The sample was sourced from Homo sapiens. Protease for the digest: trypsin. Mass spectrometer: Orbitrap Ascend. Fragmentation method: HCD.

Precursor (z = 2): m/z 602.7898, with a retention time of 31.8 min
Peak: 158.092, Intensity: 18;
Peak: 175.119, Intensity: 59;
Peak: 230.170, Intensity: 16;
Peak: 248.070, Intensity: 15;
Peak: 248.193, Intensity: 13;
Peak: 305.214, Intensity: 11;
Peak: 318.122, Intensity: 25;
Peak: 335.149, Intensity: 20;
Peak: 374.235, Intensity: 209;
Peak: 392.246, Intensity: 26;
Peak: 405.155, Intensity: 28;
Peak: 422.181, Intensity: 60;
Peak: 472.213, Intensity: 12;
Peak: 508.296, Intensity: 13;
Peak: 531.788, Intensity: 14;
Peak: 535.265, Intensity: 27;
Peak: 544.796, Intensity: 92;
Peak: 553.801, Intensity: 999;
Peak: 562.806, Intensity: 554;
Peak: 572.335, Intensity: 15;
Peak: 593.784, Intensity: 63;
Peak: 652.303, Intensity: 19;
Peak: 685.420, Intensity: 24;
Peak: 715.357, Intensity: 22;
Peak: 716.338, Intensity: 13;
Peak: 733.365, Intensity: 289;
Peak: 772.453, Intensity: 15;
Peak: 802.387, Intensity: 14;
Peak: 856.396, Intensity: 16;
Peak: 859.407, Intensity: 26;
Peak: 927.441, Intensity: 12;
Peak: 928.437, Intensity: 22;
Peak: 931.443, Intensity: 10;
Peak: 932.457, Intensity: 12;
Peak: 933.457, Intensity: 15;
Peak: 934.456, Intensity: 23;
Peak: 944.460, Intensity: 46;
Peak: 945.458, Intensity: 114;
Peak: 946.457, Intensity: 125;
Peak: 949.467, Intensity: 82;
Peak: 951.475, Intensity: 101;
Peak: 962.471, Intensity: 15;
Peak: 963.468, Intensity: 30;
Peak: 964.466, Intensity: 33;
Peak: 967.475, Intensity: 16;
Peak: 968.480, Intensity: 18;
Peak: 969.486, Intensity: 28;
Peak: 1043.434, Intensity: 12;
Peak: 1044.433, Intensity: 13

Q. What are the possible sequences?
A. (tmtpro)-S(ph)PTLSC(cam)R, probability 0.99

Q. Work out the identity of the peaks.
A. 158.092 y1-NH3; 175.119 y1; 248.070 internal-SC(cam); 305.214 tag ion; 318.122 y2-NH3; 335.149 y2; 405.155 y3-NH3; 422.181 y3; 472.213 b1; 535.265 y4; 553.801 precursor-H3PO4²⁺; 572.335 b3-H3PO4; 593.784 precursor-H2O²⁺; 652.303 b3-H2O; 685.420 b4-H3PO4; 715.357 y6-H2O; 716.338 y6-NH3; 733.365 y6; 772.453 b5-H3PO4

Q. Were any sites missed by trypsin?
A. Count: 0.

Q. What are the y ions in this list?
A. y1, y2, y3, y4 and y6.